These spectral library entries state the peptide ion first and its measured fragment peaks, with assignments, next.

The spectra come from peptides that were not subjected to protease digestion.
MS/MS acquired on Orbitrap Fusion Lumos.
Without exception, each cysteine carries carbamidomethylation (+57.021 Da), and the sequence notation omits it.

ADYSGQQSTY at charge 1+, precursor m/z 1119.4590
productMz=101.070 | abundance=0.202 | annotation=imm(Q)
productMz=110.071 | abundance=0.168
productMz=136.075 | abundance=1.000 | annotation=imm(Y)
productMz=145.060 | abundance=0.150
productMz=182.080 | abundance=0.108 | annotation=y1
productMz=186.086 | abundance=0.266
productMz=223.107 | abundance=0.119
productMz=240.097 | abundance=0.269
productMz=251.101 | abundance=0.306
productMz=257.123 | abundance=0.187
productMz=273.118 | abundance=0.412 | annotation=int. SGQ
productMz=274.102 | abundance=0.108
productMz=283.128 | abundance=0.137 | annotation=y2
productMz=297.118 | abundance=0.265
productMz=314.146 | abundance=0.125 | annotation=int. GQQ
productMz=325.150 | abundance=0.204
productMz=334.137 | abundance=0.141
productMz=350.133 | abundance=0.296 | annotation=b3
productMz=384.149 | abundance=0.165
productMz=391.160 | abundance=0.142
productMz=401.177 | abundance=0.194 | annotation=int. SGQQ
productMz=419.154 | abundance=0.248
productMz=436.180 | abundance=0.161 | annotation=int. YSGQ
productMz=437.165 | abundance=0.381 | annotation=b4
productMz=459.180 | abundance=0.117
productMz=462.199 | abundance=0.133
productMz=480.206 | abundance=0.151 | annotation=y4-H2O
productMz=494.186 | abundance=0.202 | annotation=b5
productMz=498.668 | abundance=0.123
productMz=511.213 | abundance=0.245
productMz=604.235 | abundance=0.244 | annotation=b6-H2O
productMz=608.268 | abundance=0.117 | annotation=y5-H2O
productMz=622.245 | abundance=0.277 | annotation=b6
productMz=678.147 | abundance=0.121
productMz=750.307 | abundance=0.135 | annotation=b7
productMz=824.329 | abundance=0.114
productMz=865.229 | abundance=0.141
productMz=888.470 | abundance=0.128
productMz=1012.859 | abundance=0.153
productMz=1012.991 | abundance=0.222
Assignment confidence: very high, 99%

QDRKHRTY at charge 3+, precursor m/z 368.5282
productMz=110.071 | abundance=0.093 | annotation=imm(H)
productMz=112.086 | abundance=0.055 | annotation=imm(R-NH3)
productMz=129.102 | abundance=0.126
productMz=136.075 | abundance=0.401 | annotation=imm(Y)
productMz=165.054 | abundance=0.052
productMz=178.150 | abundance=0.055
productMz=182.081 | abundance=0.075 | annotation=y1
productMz=207.116 | abundance=0.080
productMz=212.956 | abundance=0.087
productMz=230.966 | abundance=0.520
productMz=231.123 | abundance=0.093
productMz=248.978 | abundance=0.071
productMz=276.165 | abundance=0.067
productMz=288.647 | abundance=0.086 | annotation=y4 2+
productMz=290.969 | abundance=0.137
productMz=302.822 | abundance=0.078
productMz=308.169 | abundance=0.156
productMz=362.524 | abundance=0.094 | annotation=parent-H2O 3+
productMz=400.193 | abundance=0.090 | annotation=b3
productMz=413.225 | abundance=0.103
productMz=439.228 | abundance=0.254 | annotation=y3
productMz=470.754 | abundance=0.059
productMz=511.263 | abundance=0.072 | annotation=b4-NH3
productMz=576.287 | abundance=0.246 | annotation=y4
productMz=620.323 | abundance=0.124
productMz=630.312 | abundance=0.153
productMz=697.420 | abundance=0.249
productMz=804.419 | abundance=0.105 | annotation=b6-NH3
productMz=812.444 | abundance=0.141
productMz=821.444 | abundance=0.147 | annotation=b6
productMz=822.430 | abundance=0.238
productMz=843.455 | abundance=0.113 | annotation=y6-NH3
productMz=860.491 | abundance=0.320
productMz=877.473 | abundance=0.100
productMz=906.449 | abundance=0.165
productMz=923.478 | abundance=1.000
productMz=975.507 | abundance=0.305 | annotation=y7
productMz=1068.530 | abundance=0.187
productMz=1069.515 | abundance=0.103
productMz=1086.538 | abundance=0.600
Assignment confidence: very high, 99%

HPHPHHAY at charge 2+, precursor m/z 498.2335
productMz=110.071 | abundance=0.569 | annotation=imm(H)
productMz=129.102 | abundance=0.204
productMz=166.061 | abundance=0.063
productMz=182.081 | abundance=0.054 | annotation=y1
productMz=207.124 | abundance=0.065 | annotation=a2
productMz=209.103 | abundance=0.103 | annotation=int. HA
productMz=226.154 | abundance=0.047
productMz=235.118 | abundance=1.000 | annotation=b2
productMz=253.118 | abundance=0.063 | annotation=y2
productMz=275.124 | abundance=0.079 | annotation=int. HH
productMz=354.166 | abundance=0.603 | annotation=b3-H2O
productMz=374.156 | abundance=0.051
productMz=390.176 | abundance=0.313 | annotation=y3
productMz=443.214 | abundance=0.070 | annotation=int. PHHA
productMz=469.229 | abundance=0.063 | annotation=b4
productMz=509.234 | abundance=0.052 | annotation=int. HPHH
productMz=527.235 | abundance=0.185 | annotation=y4
productMz=537.219 | abundance=0.049
productMz=560.283 | abundance=0.035
productMz=578.294 | abundance=0.105 | annotation=a5
productMz=580.274 | abundance=0.045
productMz=588.278 | abundance=0.189 | annotation=b5-H2O
productMz=606.287 | abundance=0.370 | annotation=b5
productMz=624.288 | abundance=0.511 | annotation=y5
productMz=649.331 | abundance=0.031
productMz=677.325 | abundance=0.133 | annotation=int. PHPHHA
productMz=695.338 | abundance=0.038
productMz=697.342 | abundance=0.206
productMz=715.350 | abundance=0.315
productMz=725.337 | abundance=0.232 | annotation=b6-H2O
productMz=743.337 | abundance=0.767
productMz=761.346 | abundance=0.214 | annotation=y6
productMz=768.376 | abundance=0.037
productMz=786.387 | abundance=0.062 | annotation=a7
productMz=796.372 | abundance=0.127 | annotation=b7-H2O
productMz=814.382 | abundance=0.240 | annotation=b7
productMz=832.395 | abundance=0.059
productMz=858.399 | abundance=0.499 | annotation=y7
productMz=977.446 | abundance=0.281
productMz=995.457 | abundance=0.251 | annotation=parent
Assignment confidence: very high, 99%

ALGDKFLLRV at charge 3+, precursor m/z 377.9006
productMz=120.080 | abundance=0.041 | annotation=imm(F)
productMz=127.050 | abundance=0.037
productMz=129.102 | abundance=0.461
productMz=157.133 | abundance=0.374 | annotation=a2
productMz=185.128 | abundance=0.043 | annotation=b2
productMz=209.091 | abundance=0.023
productMz=219.149 | abundance=0.034
productMz=226.118 | abundance=0.120
productMz=231.148 | abundance=0.024
productMz=244.128 | abundance=0.061 | annotation=int. DK
productMz=253.165 | abundance=0.032
productMz=257.160 | abundance=0.040 | annotation=y2-NH3
productMz=261.159 | abundance=0.034 | annotation=int. FL
productMz=274.186 | abundance=0.058 | annotation=y2
productMz=283.139 | abundance=0.086
productMz=288.202 | abundance=0.046
productMz=370.244 | abundance=0.026 | annotation=y3-NH3
productMz=387.270 | abundance=0.170 | annotation=y3
productMz=401.285 | abundance=0.114
productMz=420.222 | abundance=0.025
productMz=430.207 | abundance=0.056
productMz=448.218 | abundance=0.081 | annotation=int. GDKF
productMz=500.354 | abundance=0.517 | annotation=y4
productMz=527.275 | abundance=0.028
productMz=548.354 | abundance=0.269
productMz=561.301 | abundance=0.035
productMz=647.422 | abundance=1.000 | annotation=y5
productMz=659.426 | abundance=0.033
productMz=676.448 | abundance=0.074
productMz=758.497 | abundance=0.069 | annotation=y6-NH3
productMz=775.517 | abundance=0.246 | annotation=y6
productMz=791.476 | abundance=0.024
productMz=830.489 | abundance=0.074
productMz=848.498 | abundance=0.146
productMz=868.535 | abundance=0.028
productMz=890.542 | abundance=0.070 | annotation=y7
productMz=929.548 | abundance=0.034 | annotation=y8-H2O
productMz=947.565 | abundance=0.259 | annotation=y8
productMz=961.579 | abundance=0.060
productMz=1060.648 | abundance=0.063 | annotation=y9
Assignment confidence: very high, 99%